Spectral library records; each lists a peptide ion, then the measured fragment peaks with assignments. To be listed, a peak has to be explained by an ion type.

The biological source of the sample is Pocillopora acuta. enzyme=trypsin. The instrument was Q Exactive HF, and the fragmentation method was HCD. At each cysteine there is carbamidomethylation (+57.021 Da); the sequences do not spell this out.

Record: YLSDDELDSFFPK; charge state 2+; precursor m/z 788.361
```
120.0809;49 (imm F)
129.1024;39 (y1-H2O)
130.0866;9 (y1-NH3)
136.0757;100 (imm Y)
147.1127;18 (y1)
173.1285;20 (int(LS-CO))
183.1130;7 (int(LS-H2O))
201.1232;16 (int(LS))
215.1391;11 (int(EL-CO))
226.1544;5 (y2-H2O)
235.1069;4 (int(SF))
243.1329;5 (int(EL))
244.1653;25 (y2)
249.1597;67 (a2)
277.1541;17 (b2)
391.2359;10 (y3)
625.3347;10 (y5)
740.3586;8 (y6)
853.4489;7 (y7)
982.5017;11 (y8)
1097.5186;6 (y9)
1212.5391;6 (y10)
1299.5784;32 (y11)
```
How sure: 99%

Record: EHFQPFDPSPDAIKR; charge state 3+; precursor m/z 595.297
```
175.1190;41 (y1)
249.0977;23 (b2-H2O)
267.1082;27 (b2)
350.2109;53 (y6^2)
360.1552;38 (int(PFD))
396.1648;10 (b3-H2O)
397.2090;13 (int(PDAI))
413.1914;10 (int(HFQ))
414.1747;19 (b3)
442.2522;14 (y8^2)
487.3344;25 (y4)
524.2239;28 (b4-H2O)
525.3018;10 (int(PDAIK))
542.2325;45 (b4)
589.3020;31 (precursor-H2O^3)
602.3602;12 (y5)
699.4141;100 (y6)
786.4597;17 (y7)
883.5115;49 (y8)
901.3763;31 (b7)
998.5164;9 (y9)
```
How sure: 99%

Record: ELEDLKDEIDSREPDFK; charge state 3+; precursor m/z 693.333
```
147.1127;35 (y1)
215.1389;58 (a2)
225.1233;14 (b2-H2O)
243.1335;18 (b2)
276.1703;10 (y2-H2O)
294.1810;100 (y2)
439.7210;35 (y7^2)
469.1906;17 (b4-H2O)
506.2561;11 (y4)
534.2675;12 (b9-H2O^2)
675.8087;12 (y11^2)
676.3154;13 (y11^2 iso1)
687.3386;18 (precursor-H2O^3)
687.6638;14 (precursor-NH3^3)
739.8592;19 (y12^2)
796.4062;15 (y13^2)
825.3951;9 (b7-H2O)
853.9136;13 (y14^2)
854.4206;17 (y14^2 iso1)
878.4313;12 (y7)
883.9083;27 (b15-H2O^2)
892.9117;25 (b15^2)
909.4288;10 (y15-H2O^2)
918.4305;22 (y15^2)
993.4561;13 (y8)
1182.5342;9 (b10-H2O)
1200.5518;15 (b10)
```
How sure: 99%